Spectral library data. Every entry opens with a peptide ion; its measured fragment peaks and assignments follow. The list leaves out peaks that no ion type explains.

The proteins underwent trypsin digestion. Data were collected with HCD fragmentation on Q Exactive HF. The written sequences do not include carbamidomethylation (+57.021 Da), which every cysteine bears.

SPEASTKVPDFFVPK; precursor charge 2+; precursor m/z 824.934
[
120.08 0.13 "immonium F"
129.10 0.20 "y1-H2O"
147.11 0.04 "y1"
185.09 0.04 "b2"
213.09 0.05 "int(PD)"
226.16 0.18 "y2-H2O"
227.10 0.08 "int(PE)"
244.17 1.00 "y2"
298.14 0.07 "int(PEA)"
314.14 0.14 "b3"
343.23 0.04 "y3"
367.16 0.03 "b4-H2O"
385.17 0.08 "b4"
606.29 0.11 "int(PDFFV)"
637.37 0.03 "y5"
701.34 0.15 "b7"
782.40 0.13 "b8-H2O"
800.41 0.31 "b8"
849.45 0.11 "y7"
948.51 0.03 "y8"
1264.68 0.04 "y11"
1306.62 0.09 "b12"
1405.69 0.16 "b13"
]
ID confidence: confident

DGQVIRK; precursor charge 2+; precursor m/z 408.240
[
72.08 0.51 "immonium V"
84.05 0.38 "immonium Q-NH3"
84.08 1.00 "immonium K-NH3"
86.10 0.82 "immonium L/I"
88.04 0.43 "a1"
101.07 0.68 "immonium Q"
129.10 0.62 "y1-H2O"
145.06 0.13 "a2"
147.11 0.12 "y1"
173.06 0.25 "b2"
186.09 0.17 "int(GQ)"
283.10 0.13 "b3-H2O"
301.11 0.34 "b3"
303.21 0.29 "y2"
313.70 0.40 "y5-NH3(2+)"
342.21 0.17 "y6-NH3(2+)"
350.73 0.31 "y6(2+)"
399.73 0.14 "p-NH3(2+)"
416.30 0.48 "y3"
515.37 0.44 "y4"
626.40 0.12 "y5-NH3"
643.43 0.13 "y5"
]
ID confidence: confident